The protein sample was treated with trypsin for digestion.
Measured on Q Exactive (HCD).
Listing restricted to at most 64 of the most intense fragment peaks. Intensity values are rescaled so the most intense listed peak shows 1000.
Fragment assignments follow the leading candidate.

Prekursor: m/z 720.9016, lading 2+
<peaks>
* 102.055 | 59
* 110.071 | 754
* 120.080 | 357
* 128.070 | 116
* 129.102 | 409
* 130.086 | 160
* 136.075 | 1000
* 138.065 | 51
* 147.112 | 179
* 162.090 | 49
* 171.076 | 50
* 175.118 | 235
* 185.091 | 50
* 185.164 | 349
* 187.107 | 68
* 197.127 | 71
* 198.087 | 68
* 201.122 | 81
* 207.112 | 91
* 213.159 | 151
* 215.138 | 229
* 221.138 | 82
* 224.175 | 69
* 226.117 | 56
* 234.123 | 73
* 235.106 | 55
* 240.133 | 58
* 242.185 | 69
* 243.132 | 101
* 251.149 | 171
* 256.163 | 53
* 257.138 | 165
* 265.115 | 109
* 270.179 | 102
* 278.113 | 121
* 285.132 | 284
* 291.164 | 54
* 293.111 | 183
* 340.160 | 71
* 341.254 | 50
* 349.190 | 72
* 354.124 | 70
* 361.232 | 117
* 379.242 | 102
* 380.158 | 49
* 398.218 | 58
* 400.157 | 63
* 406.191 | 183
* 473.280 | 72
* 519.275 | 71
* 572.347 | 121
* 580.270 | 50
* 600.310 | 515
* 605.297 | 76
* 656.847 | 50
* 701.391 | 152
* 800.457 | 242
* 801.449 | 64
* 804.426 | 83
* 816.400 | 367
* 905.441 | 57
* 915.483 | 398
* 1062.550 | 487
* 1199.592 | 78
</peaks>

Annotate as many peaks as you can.
175.118 -> y1 +R; 473.280 -> y4 +ANI; 572.347 -> y5 +V; 701.391 -> y6 +E; 800.457 -> y7 +V; 915.483 -> y8 +D; 1062.550 -> y9 +F; 600.310 -> y10++ +H; 656.847 -> y11++ +L; 242.185 -> b2 +KL; 379.242 -> b3 +H; 224.175 -> b2-H2O; 361.232 -> b3-H2O; 398.218 -> internal LHF; 400.157 -> internal HFD; 102.055 -> imm(E); 110.071 -> imm(H); 120.080 -> imm(F)

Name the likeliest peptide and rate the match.
KLHFDVEVANIR, probability 0.99

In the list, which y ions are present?
y1, y4, y5, y6, y7, y8, y9, y10 and y11.

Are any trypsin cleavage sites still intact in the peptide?
1, after K1.